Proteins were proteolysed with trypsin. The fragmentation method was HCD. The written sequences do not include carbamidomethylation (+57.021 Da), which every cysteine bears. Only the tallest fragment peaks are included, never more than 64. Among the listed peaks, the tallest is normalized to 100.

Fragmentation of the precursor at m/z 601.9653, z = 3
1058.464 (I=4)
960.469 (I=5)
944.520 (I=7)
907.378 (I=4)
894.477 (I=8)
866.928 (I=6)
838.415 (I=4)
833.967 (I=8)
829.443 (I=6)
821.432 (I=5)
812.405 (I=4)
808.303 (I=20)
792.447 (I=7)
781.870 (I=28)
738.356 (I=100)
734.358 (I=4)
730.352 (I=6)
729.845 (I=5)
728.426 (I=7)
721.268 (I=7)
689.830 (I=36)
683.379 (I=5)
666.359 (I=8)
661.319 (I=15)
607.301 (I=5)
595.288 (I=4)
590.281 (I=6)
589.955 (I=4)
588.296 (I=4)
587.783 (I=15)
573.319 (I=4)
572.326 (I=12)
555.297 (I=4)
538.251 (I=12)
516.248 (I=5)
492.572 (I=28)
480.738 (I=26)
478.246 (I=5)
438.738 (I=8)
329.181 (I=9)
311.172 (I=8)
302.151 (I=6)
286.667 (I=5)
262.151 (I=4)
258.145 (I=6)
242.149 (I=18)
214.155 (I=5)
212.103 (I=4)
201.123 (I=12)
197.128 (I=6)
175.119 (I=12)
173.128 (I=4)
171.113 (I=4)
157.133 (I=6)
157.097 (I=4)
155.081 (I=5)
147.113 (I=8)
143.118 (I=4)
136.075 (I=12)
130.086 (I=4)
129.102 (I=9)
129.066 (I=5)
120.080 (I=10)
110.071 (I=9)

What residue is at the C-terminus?
Arginine, i.e. R.

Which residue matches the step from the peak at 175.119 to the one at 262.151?
Peak-to-peak difference 87.032; matches serine (S), residue mass 87.032.

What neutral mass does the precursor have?
By the relation M = (m/z − 1.00728) × 3, M is 1802.874 Da.

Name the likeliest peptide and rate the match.
AGLSPGFVDMGAEPGRSR (0.99)

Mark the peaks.
mz,ion
738.356,y_14++
689.830,y_13++
781.870,y_15++
480.738,y_9++
242.149,b_3
661.319,y_12++
587.783,y_11++
538.251,y_10++
201.123,internal LS
175.119,y_1
572.326,y_5
120.080,F immonium
329.181,b_4
311.172,b_4-H2O
302.151,internal PGF
730.352,y_14-NH3++ M+1
866.928,y_17++
258.145,internal GLS
516.248,internal PGFVD
960.469,y_9
155.081,internal PG
129.066,b_2
214.155,a_3
729.845,y_14-NH3++
286.667,y_5++
1058.464,y_10-NH3
173.128,internal LS-CO
812.405,y_8-NH3
262.151,y_2
143.118,internal GL-CO
555.297,y_5-NH3
838.415,y_16++
171.113,internal GL

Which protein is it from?
Lysophospholipid acyltransferase LPCAT4 (Lpcat4, Q6NVG1, Mus musculus), residues 336 to 353.

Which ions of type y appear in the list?
y1, y2, y5, y9, y10, y11, y12, y13, y14, y15, y16 and y17.

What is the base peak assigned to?
The identity of the m/z 738.356 peak is y_14++: the last 14 residues (PGFVDMGAEPGRSR), charge 2+.

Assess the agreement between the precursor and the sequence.
A theoretical m/z of 601.9651 puts the error at +0.4 ppm.